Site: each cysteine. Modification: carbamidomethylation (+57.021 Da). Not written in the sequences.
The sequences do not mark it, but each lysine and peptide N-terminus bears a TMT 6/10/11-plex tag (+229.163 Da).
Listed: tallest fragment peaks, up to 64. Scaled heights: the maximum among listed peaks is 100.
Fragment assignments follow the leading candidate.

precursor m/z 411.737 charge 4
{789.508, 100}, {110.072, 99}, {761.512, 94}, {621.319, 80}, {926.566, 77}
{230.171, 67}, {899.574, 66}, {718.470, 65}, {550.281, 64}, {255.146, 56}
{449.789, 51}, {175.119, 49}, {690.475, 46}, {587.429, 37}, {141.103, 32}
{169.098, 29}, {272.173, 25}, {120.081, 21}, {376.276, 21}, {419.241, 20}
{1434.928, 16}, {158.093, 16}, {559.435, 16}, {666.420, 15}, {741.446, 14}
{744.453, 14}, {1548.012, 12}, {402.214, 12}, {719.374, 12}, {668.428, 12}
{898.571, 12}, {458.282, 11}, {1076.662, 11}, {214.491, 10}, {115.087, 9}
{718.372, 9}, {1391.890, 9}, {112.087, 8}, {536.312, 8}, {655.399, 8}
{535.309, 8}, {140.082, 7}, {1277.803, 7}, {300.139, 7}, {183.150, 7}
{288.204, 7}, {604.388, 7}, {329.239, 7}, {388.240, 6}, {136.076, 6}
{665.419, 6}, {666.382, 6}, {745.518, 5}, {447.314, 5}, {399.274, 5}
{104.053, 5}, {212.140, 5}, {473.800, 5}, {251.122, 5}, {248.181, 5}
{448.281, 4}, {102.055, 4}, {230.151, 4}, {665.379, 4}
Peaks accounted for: 104.053 is imm. M, 110.072 is imm. H, 112.087 is imm. R-NH3, 120.081 is imm. F, 141.103 is PA-CO internal, 158.093 is y1-NH3+, 169.098 is PA internal, 175.119 is y1+, 230.171 is whole tag, 255.146 is y2-NH3+, 272.173 is y2+, 300.139 is PAM internal, 402.214 is y3-NH3+, 419.241 is y3+, 550.281 is y4+, 559.435 is a1+, 587.429 is b1+, 621.319 is y5+, 690.475 is a2+, 718.372 is y6+, 718.470 is b2+, 761.512 is a3+, 789.508 is b3+, 898.571 is a4+, 926.566 is b4+
Peptide: KMAHPAMFPR (near certain, 99%)
Molecular formula: C69[13C]8H124N18[15N]2O15S2; Calculated monoisotopic mass: 1642.9206 Da; Explained intensity: 71%; Bond coverage: 9 of 9; Protein's organism: Homo sapiens; Order taken from the database: none

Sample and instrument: Sample source (organism): Homo sapiens. Proteins were digested with trypsin. Recorded on Q Exactive HF-X. Peaks come from MaxQuant's processed lists, in which most multiply charged fragments are given as 1+.